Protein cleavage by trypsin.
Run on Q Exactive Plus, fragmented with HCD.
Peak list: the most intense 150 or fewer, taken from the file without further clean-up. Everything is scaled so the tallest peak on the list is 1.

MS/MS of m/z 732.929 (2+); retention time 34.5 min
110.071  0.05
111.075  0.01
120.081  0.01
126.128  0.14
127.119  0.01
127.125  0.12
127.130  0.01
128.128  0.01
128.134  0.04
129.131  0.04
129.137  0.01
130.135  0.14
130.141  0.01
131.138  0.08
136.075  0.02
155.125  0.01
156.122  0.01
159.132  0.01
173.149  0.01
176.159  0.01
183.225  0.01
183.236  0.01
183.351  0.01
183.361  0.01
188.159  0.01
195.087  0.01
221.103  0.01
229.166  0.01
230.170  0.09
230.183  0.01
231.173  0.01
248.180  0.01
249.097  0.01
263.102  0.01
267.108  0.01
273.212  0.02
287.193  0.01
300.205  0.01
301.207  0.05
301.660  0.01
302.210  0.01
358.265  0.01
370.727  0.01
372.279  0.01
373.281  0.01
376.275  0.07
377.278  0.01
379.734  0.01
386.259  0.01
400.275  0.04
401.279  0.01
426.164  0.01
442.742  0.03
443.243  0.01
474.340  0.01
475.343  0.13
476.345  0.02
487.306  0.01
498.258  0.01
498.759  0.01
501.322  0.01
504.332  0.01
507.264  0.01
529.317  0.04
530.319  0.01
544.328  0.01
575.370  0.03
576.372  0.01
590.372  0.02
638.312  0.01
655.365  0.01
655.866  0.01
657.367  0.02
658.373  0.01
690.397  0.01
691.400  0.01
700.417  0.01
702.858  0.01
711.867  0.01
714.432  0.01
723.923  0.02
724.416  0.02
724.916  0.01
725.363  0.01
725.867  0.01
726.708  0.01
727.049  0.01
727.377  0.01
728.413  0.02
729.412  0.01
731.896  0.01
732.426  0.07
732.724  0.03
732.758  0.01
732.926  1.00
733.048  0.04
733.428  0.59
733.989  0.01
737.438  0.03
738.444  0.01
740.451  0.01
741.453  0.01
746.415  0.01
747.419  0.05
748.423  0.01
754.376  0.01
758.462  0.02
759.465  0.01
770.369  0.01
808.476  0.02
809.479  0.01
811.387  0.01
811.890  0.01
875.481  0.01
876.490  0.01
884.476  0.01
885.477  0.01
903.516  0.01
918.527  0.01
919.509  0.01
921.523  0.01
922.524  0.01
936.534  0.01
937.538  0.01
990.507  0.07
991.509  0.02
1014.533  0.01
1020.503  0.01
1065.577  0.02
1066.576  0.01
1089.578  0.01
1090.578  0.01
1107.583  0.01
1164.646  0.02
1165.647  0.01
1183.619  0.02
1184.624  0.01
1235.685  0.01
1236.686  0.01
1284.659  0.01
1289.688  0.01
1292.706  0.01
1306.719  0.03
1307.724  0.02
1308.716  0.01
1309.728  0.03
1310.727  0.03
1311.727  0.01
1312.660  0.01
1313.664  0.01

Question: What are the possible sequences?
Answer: (+229.16)-AVEQAFDVK(+229.16)
Confidence: confident

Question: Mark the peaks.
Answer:
ion	m/z
immonium F	120.081
tag reporter	126.128
tag reporter	127.119
tag reporter	127.125
tag reporter	127.130
tag reporter	128.128
tag reporter	128.134
tag reporter	129.131
tag reporter	129.137
tag reporter	130.135
tag reporter	130.141
tag reporter	131.138
whole tag	230.170
whole tag iso1	231.173
FD internal	263.102
a_1	273.212
b_1	301.207
b_1 iso1	302.210
y_1-H2O	358.265
a_2	372.279
a_2 iso1	373.281
y_1	376.275
y_1 iso1	377.278
b_2	400.275
b_2 iso1	401.279
y_2	475.343
y_2 iso1	476.345
a_3	501.322
b_3	529.317
b_3 iso1	530.319
y_3	590.372
a_5	700.417
prec-H2O++	723.923
prec-NH3++	724.416
prec-NH3++ iso1	724.916
b_5	728.413
b_5 iso1	729.412
prec++	732.926
prec++ iso1	733.428
y_4	737.438
y_4 iso1	738.444
y_5	808.476
y_5 iso1	809.479
b_6	875.481
b_6 iso1	876.490
y_6-H2O	918.527
y_6-NH3	919.509
y_6	936.534
y_6 iso1	937.538
b_7	990.507
b_7 iso1	991.509
y_7	1065.577
y_7 iso1	1066.576
b_8	1089.578
b_8 iso1	1090.578
y_8	1164.646
y_8 iso1	1165.647
Another precursor seems to contribute: (+229.16)-GVTGLTYFDEHGDAQK(+229.16) (3+, m/z 732.72): b_2 386.259, b_3 487.306, y_2 504.332, b_4 544.328, y_3 575.370, y_4 690.397, y_5 747.419, b_6 758.462, y_6 884.476, b_7 921.523, b_9 1183.619, b_10 1312.660